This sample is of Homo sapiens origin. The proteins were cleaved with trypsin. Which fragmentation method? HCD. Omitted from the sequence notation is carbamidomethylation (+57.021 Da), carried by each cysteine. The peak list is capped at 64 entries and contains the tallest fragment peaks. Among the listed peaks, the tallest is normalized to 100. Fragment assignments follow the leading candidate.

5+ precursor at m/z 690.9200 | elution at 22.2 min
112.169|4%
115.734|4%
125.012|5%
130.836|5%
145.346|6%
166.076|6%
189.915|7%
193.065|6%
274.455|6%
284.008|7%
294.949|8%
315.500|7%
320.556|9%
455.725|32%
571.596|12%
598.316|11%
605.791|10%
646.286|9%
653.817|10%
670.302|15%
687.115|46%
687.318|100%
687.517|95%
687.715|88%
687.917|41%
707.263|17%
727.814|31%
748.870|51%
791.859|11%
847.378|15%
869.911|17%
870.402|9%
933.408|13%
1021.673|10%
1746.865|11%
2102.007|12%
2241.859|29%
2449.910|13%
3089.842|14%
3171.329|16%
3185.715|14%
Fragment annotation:
ion	m/z
y10 2+	598.316
y13 2+ +GDE	748.870
y15 2+ +NQ	869.911
y22 3+	847.378
b7 2+	455.725
b11 2+	670.302
b12 2+ +D	727.814
b13 2+ +K	791.859
p-H2O 5+	687.115
p-NH3 5+	687.318
p-NH3 5+ 13C	687.517
p-NH3 5+ 13C2	687.715
p-NH3 5+ 13C3	687.917
Possible sequences:
1) QRQPREDGNEEDKENQGDETQGQQPPQRR via the M+1 peak [very likely]
Mods: none
Formula: C135H217N51O56
Matched intensity: 67%
Bonds covered: 7 of 28
Source protein: Y-box-binding protein 1 (YBX1, P67809)
Taxon: Homo sapiens